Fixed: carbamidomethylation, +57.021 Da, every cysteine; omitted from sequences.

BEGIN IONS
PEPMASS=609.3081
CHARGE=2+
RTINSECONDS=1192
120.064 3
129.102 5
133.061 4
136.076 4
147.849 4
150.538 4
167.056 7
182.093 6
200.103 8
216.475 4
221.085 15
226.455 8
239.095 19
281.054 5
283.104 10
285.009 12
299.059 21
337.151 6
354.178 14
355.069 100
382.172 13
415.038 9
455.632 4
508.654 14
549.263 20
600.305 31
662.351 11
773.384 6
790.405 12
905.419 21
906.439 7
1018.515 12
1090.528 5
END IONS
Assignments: 182.09 = b2-H2O, 200.10 = b2, 549.26 = y5, 600.31 = precursor-H2O++, 662.35 = y6, 773.38 = y7-NH3, 790.41 = y7, 1018.52 = y9
Sequence: QAIDQLSESAR
Certainty: 0.99
Chemical formula: C49H84N16O20
Theoretical neutral mass: 1216.6048 Da
Precursor mass error: -2.6 ppm
Explained intensity: 25%
Backbone bonds with an ion: 4 of 10
Observed mass: 1216.602 Da

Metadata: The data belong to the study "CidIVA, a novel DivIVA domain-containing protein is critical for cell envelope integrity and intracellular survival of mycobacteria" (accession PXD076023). Experimental condition: organism: Mycobacterium smegmatis; material: cell lysate immunoprecipitate; treatment: anti-FLAG pull-down; time: 12 h growth. The sample was digested using trypsin. The peptide ions were fragmented by HCD; the mass spectrometer was orbitrap.